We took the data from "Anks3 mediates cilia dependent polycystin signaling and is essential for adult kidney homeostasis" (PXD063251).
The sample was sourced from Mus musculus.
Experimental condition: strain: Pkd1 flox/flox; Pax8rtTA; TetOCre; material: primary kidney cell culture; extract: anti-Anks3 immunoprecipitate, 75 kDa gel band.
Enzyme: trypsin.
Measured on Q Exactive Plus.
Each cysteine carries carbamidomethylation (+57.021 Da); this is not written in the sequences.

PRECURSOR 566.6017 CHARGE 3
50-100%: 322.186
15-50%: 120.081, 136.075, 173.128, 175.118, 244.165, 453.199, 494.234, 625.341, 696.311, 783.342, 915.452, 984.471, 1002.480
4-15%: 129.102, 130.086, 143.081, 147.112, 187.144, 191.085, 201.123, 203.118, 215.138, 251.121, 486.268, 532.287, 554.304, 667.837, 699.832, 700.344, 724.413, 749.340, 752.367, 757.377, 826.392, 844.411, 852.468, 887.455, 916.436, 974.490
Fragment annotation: 120.081 immonium F; 173.128 a2; 175.118 y1; 201.123 b2; 322.186 y2; 486.268 b4; 494.234 y4; 696.311 y6; 749.340 y14^2; 757.377 b7; 783.342 y7; 844.411 b8; 887.455 a9; 915.452 b9; 974.490 a10; 984.471 b10-H2O; 1002.480 b10
Rank 1: SLERPSSSASMAGDFR
Estimated confidence: 99%
Alternatives: none found
Mods: none
Elemental formula: C69H112N22O26S
Matched intensity: 61%
Organism: Mus musculus
Measured neutral mass: 1696.783 Da